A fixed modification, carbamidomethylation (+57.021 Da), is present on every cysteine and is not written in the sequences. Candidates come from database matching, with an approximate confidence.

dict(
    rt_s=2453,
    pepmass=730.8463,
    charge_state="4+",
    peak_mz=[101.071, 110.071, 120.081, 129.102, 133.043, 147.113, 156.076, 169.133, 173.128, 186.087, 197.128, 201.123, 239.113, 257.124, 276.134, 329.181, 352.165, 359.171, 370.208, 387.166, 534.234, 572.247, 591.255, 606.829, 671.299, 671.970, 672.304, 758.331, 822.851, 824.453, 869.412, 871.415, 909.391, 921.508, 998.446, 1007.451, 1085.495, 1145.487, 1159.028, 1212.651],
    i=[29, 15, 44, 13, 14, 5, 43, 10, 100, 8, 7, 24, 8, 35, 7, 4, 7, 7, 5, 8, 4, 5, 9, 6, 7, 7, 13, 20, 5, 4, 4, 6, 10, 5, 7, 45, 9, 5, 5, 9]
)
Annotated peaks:
y1 +H 156.076
y2 +T 257.124
y3 +I 370.208
y6 +GED 671.299
y7 +S 758.331
y8 +I 871.415
y10 +NC 1145.487
y15++ 909.391
y17++ +PV 1007.451
y17+++ 671.970
y19++ +GV 1085.495
y20++ +F 1159.028
b2 +TV 201.123
b3 +Q 329.181
y2-H2O 239.113
y17-H2O++ 998.446
a2 173.128
internal VP-CO 169.133
internal QG 186.087
internal VP 197.128
internal GAF 276.134
internal FFG 352.165
Q immonium 101.071
H immonium 110.071
F immonium 120.081
C(cam) immonium 133.043
y17+++ iso1 672.304
Peptide candidates:
* TVQGAFFGVPVYKDHENCISGEDITH, 99%
Formula: C129H190N34O42S
Calculated mass: 2919.3498 Da
Error: +2.2 ppm
Bond coverage: 13 of 25
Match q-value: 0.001
Species: Mus musculus
Residues the ladder does not order: T1-V2, G4-F6, G8-V9, P10-V11, Y12-E16, N17-C18, G21-D23

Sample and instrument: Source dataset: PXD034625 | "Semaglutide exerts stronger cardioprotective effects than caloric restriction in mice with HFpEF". The material is from Mus musculus. Sample details: material: blood plasma. Proteins were proteolysed with trypsin. Peptide fragmentation: HCD.